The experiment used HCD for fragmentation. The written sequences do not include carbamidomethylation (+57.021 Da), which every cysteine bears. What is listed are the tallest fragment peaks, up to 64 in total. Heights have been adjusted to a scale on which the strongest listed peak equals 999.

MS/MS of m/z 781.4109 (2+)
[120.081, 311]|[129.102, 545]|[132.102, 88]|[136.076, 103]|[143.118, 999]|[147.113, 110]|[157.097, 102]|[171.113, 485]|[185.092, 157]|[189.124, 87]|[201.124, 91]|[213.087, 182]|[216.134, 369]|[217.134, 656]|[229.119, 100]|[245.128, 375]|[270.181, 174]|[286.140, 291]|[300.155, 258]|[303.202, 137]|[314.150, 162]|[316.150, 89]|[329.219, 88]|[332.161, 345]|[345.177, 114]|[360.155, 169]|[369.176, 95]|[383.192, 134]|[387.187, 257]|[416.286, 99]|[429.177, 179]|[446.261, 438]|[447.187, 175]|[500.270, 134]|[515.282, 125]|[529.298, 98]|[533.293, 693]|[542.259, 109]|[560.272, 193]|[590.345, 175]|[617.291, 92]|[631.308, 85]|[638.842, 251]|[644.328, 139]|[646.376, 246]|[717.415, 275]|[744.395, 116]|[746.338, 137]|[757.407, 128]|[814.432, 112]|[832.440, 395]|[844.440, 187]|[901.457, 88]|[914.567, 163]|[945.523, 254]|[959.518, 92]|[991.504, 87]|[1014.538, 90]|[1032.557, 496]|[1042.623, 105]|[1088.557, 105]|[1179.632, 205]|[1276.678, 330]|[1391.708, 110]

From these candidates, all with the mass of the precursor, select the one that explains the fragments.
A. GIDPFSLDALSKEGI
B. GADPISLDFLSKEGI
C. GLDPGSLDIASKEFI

GIDPFSLDALSKEGI, labeled A.

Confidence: 0.99
Annotated peaks:
* 120.081 = Imm-F
* 132.102 = y1
* 143.118 = a2
* 171.113 = b2
* 185.092 = int(DP-CO)
* 189.124 = y2
* 201.124 = int(SL)
* 213.087 = int(DP)
* 216.134 = int(SK)
* 217.134 = int(PF-CO)
* 229.119 = int(ID)
* 245.128 = int(PF)
* 286.140 = b3
* 300.155 = y3-H2O
* 314.150 = int(PFS-H2O)
* 316.150 = int(SLD)
* 329.219 = int(LSK)
* 332.161 = int(PFS)
* 345.177 = int(SKE)
* 360.155 = int(DPF)
* 383.192 = b4
* 387.187 = int(SLDA)
* 446.261 = y4
* 447.187 = int(DPFS)
* 515.282 = y5-H2O
* 533.293 = y5
* 560.272 = int(PFSLD)
* 617.291 = b6
* 631.308 = int(PFSLDA)
* 638.842 = y12^2
* 646.376 = y6
* 717.415 = y7
* 814.432 = y8-H2O
* 832.440 = y8
* 945.523 = y9
* 1014.538 = y10-H2O
* 1032.557 = y10
* 1179.632 = y11
* 1276.678 = y12
* 1391.708 = y13